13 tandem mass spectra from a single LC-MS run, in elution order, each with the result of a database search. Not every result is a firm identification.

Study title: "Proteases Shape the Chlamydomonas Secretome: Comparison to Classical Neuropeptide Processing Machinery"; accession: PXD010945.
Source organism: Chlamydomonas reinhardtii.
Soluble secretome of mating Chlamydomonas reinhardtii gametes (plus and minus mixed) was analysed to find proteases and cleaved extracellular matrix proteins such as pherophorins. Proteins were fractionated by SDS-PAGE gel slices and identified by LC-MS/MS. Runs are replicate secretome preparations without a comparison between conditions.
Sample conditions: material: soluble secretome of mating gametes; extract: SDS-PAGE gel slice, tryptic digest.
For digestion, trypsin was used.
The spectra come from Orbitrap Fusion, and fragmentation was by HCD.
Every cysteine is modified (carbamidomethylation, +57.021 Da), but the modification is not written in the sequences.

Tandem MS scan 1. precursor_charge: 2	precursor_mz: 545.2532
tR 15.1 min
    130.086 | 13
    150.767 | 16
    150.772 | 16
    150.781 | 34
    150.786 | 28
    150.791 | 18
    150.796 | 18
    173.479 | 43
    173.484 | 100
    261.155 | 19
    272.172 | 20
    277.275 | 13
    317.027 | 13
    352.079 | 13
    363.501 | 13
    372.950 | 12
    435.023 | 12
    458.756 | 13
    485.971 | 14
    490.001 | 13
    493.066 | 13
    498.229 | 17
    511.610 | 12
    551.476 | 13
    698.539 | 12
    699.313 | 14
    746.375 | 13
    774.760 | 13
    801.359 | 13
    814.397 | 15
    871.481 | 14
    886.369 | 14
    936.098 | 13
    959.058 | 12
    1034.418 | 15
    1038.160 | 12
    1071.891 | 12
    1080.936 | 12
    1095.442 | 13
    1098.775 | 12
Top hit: RPEDEAMGGK - strong, 90%
Source protein: ATP phosphoribosyltransferase (CHLRE_09g410650v5, A0A2K3DFM2); Species: Chlamydomonas reinhardtii; Measured neutral mass: 1088.492 Da
What each peak is: 130.086: y1-NH3; 261.155: y3; 498.229: b4; 886.369: b8

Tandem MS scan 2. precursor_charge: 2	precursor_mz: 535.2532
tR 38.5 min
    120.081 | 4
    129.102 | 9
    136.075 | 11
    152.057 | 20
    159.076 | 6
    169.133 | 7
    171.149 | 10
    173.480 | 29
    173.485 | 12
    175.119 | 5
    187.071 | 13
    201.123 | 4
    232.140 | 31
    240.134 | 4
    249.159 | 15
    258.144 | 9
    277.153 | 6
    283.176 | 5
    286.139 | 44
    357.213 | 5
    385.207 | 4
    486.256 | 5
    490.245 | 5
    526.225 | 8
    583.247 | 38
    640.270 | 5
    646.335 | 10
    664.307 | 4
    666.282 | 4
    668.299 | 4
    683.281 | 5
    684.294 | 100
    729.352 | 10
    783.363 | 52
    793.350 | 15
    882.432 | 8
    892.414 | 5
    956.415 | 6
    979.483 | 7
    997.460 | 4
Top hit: IYEDNM[+15.9949]LR - strong, 90%
Measured neutral mass: 1068.492 Da
What each peak is: 136.075: imm. Y; 175.119: y1; 249.159: a2; 277.153: b2; 664.307: y5; 729.352: y6-CH4SO; 793.350: y6; 892.414: y7-CH4SO; 956.415: y7

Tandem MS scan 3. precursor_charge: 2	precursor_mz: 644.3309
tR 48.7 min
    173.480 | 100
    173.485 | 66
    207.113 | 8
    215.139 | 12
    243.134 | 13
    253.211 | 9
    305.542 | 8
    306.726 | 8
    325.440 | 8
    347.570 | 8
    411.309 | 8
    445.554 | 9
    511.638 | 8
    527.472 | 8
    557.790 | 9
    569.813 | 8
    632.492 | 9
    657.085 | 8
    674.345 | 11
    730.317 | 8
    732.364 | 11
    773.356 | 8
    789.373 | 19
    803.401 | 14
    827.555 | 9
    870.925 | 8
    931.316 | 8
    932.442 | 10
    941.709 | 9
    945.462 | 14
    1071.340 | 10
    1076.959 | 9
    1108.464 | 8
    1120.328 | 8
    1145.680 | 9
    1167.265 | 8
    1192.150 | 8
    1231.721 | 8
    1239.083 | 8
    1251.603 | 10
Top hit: ELLEASQEAAAR - strong, 90%
Source protein: Uncharacterized protein (CHLRE_14g618150v5, A0A2K3CXT7); Species: Chlamydomonas reinhardtii; Measured neutral mass: 1286.647 Da
What each peak is: 215.139: a2; 243.134: b2; 732.364: y7; 803.401: y8; 932.442: y9

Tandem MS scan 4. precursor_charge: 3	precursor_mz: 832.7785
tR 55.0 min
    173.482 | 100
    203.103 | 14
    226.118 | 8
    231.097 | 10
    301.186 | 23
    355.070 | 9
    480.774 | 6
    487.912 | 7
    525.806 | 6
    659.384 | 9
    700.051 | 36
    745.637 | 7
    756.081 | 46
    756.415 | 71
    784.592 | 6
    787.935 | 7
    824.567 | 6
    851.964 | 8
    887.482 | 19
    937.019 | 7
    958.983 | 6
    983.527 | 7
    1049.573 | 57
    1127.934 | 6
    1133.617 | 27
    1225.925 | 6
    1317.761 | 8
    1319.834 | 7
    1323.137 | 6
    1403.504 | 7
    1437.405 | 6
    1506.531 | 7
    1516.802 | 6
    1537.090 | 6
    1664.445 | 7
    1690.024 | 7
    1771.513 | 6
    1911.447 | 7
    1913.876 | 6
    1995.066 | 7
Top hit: TEPAPQVAQQEPVAPSRPAAVAPGK - strong, 90%
Source protein: MI domain-containing protein (CHLRE_12g529950v5, A0A2K3D4R1); Species: Chlamydomonas reinhardtii; Measured neutral mass: 2495.314 Da
What each peak is: 203.103: a2; 226.118: int. APG; 231.097: b2; 301.186: y3; 525.806: y11++; 659.384: y14++; 756.081: y23+++; 756.415: y23+++ 13C; 787.935: y16++; 851.964: y17++; 887.482: y18++; 937.019: y19++; 1049.573: y21++; 1133.617: y23++; 1317.761: y14

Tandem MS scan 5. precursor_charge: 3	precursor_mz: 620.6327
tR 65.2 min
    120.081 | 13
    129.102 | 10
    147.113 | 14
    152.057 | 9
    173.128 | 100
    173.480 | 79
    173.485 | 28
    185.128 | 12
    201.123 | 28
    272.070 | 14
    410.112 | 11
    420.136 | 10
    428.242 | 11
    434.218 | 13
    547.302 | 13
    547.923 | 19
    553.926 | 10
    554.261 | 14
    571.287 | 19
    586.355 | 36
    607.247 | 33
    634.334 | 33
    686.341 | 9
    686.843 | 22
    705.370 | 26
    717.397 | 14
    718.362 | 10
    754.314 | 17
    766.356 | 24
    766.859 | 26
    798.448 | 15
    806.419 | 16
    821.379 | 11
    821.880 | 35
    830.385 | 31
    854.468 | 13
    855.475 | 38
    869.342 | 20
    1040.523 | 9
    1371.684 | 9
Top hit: TVQCMVTGEHMPAASIK - very strong, 99%
Source protein: HNH nuclease domain-containing protein (CHLRE_09g403900v5, A8J1M7); Species: Chlamydomonas reinhardtii; Measured neutral mass: 1858.876 Da
What each peak is: 129.102: y1-H2O; 147.113: y1; 173.128: a2; 201.123: b2; 420.136: int. QCM; 553.926: y15+++; 554.261: y15+++ 13C; 571.287: y11++; 586.355: y6; 686.341: y13++; 717.397: y7; 766.356: y14++; 766.859: y14++ 13C; 821.379: y15-H2O++; 821.880: y15-NH3++; 830.385: y15++; 1040.523: y10; 1371.684: y13

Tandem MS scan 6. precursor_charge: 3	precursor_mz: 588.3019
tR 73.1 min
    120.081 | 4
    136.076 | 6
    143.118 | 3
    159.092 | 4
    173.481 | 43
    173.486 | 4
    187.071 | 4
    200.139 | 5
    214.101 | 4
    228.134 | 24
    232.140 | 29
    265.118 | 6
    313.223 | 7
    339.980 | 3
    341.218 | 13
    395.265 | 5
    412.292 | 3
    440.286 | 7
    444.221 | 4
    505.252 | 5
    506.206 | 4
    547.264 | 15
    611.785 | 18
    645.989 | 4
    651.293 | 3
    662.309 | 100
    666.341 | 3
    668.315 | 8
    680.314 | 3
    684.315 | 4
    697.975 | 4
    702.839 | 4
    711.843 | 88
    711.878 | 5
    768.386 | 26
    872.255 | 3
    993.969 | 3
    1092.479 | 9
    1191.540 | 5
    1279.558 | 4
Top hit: GGLLVTECAYVRPDGR - strong, 90%
Source protein: NADH:flavin oxidoreductase/NADH oxidase N-terminal domain-containing protein (CHLRE_17g727300v5, A8J6R7); Species: Chlamydomonas reinhardtii; Measured neutral mass: 1761.884 Da
What each peak is: 136.076: imm. Y; 200.139: a3; 214.101: y4-NH3++; 228.134: b3; 232.140: y2; 313.223: a4; 341.218: b4; 412.292: a5; 440.286: b5; 444.221: y4; 547.264: y9++; 611.785: y10++; 662.309: y11++; 702.839: y12-H2O++; 711.843: y12++; 768.386: y13++

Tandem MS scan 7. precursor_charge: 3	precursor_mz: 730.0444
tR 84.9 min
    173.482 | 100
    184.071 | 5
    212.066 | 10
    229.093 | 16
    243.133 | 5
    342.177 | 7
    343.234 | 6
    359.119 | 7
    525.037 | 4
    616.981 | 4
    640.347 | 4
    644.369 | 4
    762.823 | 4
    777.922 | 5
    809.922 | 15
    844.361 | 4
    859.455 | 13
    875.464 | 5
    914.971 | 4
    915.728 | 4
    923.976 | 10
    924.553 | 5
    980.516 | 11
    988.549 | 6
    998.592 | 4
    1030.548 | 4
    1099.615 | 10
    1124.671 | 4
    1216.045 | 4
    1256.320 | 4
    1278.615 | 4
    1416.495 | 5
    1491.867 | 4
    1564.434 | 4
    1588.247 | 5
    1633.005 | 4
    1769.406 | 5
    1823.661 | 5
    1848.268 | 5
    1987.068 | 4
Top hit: NNLEVTDDVSIIEAM[+15.9949]GKPVK - strong, 90%
Source protein: 2-C-methyl-D-erythritol 4-phosphate cytidylyltransferase, chloroplastic (CHLRE_16g679669v5, A8JAC5); Species: Chlamydomonas reinhardtii; Measured neutral mass: 2187.111 Da
What each peak is: 212.066: b2-NH3; 229.093: b2; 342.177: b3; 343.234: y3; 644.369: y12++; 777.922: y15-CH4SO++; 809.922: y15++; 859.455: y16++; 875.464: y8; 914.971: y17-H2O++; 923.976: y17++; 924.553: y9-CH4SO; 980.516: y18++; 988.549: y9; 1124.671: y11-CH4SO

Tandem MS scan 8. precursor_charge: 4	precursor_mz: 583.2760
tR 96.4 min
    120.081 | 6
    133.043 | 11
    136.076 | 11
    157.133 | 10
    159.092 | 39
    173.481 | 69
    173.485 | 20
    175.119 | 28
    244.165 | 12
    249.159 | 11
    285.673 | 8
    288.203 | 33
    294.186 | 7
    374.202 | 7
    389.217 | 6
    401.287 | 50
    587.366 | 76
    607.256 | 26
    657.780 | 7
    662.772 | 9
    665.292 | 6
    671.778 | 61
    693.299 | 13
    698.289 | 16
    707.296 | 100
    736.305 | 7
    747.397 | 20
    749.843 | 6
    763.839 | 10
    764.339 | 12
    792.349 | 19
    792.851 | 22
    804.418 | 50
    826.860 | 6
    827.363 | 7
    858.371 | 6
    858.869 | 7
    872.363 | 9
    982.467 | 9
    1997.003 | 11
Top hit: IGTHSGTFHCDEALGCWLLR - strong, 90%
Source protein: Metal-dependent protein hydrolase (CHLRE_02g118900v5, A0A2K3E3H5); Species: Chlamydomonas reinhardtii; Measured neutral mass: 2329.075 Da
What each peak is: 120.081: imm. F; 133.043: imm. C(cam); 159.092: imm. W; 175.119: y1; 244.165: a3; 285.673: y4-NH3++; 288.203: y2; 294.186: y4++; 374.202: y5++; 401.287: y3; 587.366: y4; 607.256: b11++; 662.772: b12-H2O++; 671.778: b12++; 698.289: b13-H2O++; 707.296: b13++; 747.397: y5; 763.839: b14++; 764.339: b14++ 13C; 792.349: b15++; 792.851: b15++ 13C; 804.418: y6; 872.363: b16++

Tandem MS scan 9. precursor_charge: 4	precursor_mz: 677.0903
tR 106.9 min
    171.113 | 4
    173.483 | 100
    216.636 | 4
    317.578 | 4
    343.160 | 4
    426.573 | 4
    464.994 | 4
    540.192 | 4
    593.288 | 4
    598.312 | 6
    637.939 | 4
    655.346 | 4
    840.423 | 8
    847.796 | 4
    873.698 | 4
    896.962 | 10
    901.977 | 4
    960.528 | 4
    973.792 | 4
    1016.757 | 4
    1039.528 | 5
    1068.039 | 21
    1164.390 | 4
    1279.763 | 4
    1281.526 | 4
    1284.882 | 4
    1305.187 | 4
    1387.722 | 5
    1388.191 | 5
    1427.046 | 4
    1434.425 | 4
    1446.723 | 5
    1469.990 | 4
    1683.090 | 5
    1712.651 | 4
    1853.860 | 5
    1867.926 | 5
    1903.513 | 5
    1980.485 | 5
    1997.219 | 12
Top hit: IGDDGLGDGILSELHSDGIDTTHVIR - weak, 60%
Measured neutral mass: 2704.332 Da
What each peak is: 171.113: b2; 598.312: y16+++; 840.423: y15++; 896.962: y16++; 1039.528: y19++; 1068.039: y20++; 1446.723: y13-NH3

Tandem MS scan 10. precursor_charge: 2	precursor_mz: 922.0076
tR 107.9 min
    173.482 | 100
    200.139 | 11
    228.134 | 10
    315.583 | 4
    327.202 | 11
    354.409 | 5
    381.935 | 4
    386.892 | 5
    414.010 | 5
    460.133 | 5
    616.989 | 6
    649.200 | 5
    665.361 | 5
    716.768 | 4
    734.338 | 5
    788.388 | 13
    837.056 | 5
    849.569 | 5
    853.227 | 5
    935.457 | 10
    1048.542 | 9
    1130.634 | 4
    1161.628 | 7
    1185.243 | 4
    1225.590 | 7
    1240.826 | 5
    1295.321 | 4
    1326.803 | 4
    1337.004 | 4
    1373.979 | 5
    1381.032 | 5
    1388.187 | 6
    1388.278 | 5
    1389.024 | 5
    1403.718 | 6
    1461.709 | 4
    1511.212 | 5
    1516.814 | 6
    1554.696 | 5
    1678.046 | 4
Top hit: NIVINQIIFPESVGGSR - strong, 90%
Source protein: ATPase ARSA2 (ARSA2, A8IXB8); Species: Chlamydomonas reinhardtii; Measured neutral mass: 1842.001 Da
What each peak is: 200.139: a2; 228.134: b2; 327.202: b3; 665.361: b6-NH3; 788.388: y8; 935.457: y9; 1048.542: y10; 1161.628: y11; 1403.718: y13; 1516.814: y14

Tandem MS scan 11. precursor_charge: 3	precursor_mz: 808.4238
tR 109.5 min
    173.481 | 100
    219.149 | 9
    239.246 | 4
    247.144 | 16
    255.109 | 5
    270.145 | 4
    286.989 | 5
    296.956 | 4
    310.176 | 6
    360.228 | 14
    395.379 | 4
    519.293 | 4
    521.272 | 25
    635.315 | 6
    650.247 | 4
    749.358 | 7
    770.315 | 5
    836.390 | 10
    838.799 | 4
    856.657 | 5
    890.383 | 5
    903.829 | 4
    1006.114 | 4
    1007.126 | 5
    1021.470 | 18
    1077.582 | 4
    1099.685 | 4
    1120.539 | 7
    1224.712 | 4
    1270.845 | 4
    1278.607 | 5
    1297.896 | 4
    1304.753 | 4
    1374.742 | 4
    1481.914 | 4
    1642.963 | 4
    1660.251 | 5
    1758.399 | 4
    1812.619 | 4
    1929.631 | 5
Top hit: FVLVSSLLTNASAVGQSNNPNYK - strong, 90%
Source protein: NAD(P)-binding domain-containing protein (CHLRE_11g467755v5, A0A2K3D7X2); Species: Chlamydomonas reinhardtii; Measured neutral mass: 2422.250 Da
What each peak is: 219.149: a2; 247.144: b2; 310.176: y2; 360.228: b3; 521.272: y4; 635.315: y5; 749.358: y6; 836.390: y7; 1021.470: y9; 1120.539: y10; 1278.607: y12

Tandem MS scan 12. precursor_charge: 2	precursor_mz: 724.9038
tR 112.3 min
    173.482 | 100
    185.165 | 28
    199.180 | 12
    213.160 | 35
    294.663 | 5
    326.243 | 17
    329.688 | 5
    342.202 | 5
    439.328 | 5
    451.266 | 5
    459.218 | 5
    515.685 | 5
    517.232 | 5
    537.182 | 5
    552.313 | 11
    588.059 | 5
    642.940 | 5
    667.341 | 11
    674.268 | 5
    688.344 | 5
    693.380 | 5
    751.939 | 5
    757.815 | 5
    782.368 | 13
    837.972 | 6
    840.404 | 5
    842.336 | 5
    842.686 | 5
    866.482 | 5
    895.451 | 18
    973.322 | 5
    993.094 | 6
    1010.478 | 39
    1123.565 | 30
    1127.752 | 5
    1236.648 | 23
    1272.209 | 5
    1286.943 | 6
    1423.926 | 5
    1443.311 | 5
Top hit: VLLLDLDDTLYR - very strong, 99%
Source protein: Pyrimidine 5-nucleotidase (CHLRE_12g524700v5, A8J5M0); Species: Chlamydomonas reinhardtii; Measured neutral mass: 1447.793 Da
What each peak is: 185.165: a2; 213.160: b2; 326.243: b3; 342.202: int. LLD; 439.328: b4; 451.266: y3; 552.313: y4; 667.341: y5; 782.368: y6; 895.451: y7; 1010.478: y8; 1123.565: y9; 1236.648: y10

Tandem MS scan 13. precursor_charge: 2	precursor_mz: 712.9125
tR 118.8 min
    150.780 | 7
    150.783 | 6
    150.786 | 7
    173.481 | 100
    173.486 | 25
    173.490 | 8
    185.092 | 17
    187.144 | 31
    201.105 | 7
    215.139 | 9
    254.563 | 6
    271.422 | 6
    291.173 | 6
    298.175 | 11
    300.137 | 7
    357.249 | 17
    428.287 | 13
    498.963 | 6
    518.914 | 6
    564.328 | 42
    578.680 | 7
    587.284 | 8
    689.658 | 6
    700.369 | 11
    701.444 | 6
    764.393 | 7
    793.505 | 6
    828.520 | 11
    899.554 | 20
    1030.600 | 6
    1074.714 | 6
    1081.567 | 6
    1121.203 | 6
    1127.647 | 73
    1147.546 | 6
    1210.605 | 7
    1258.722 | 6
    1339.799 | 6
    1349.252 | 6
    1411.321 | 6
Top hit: [+42.0106]-AALPMASSLIAPLK - very strong, 99%
Source protein: NADH:flavin oxidoreductase/NADH oxidase N-terminal domain-containing protein (CHLRE_17g727300v5, A8J6R7); Species: Chlamydomonas reinhardtii; Measured neutral mass: 1423.810 Da
What each peak is: 185.092: b2; 298.175: b3; 300.137: int. PMA; 357.249: y3; 428.287: y4; 564.328: y11++; 587.284: int. PMASSL; 828.520: y8; 899.554: y9; 1030.600: y10; 1127.647: y11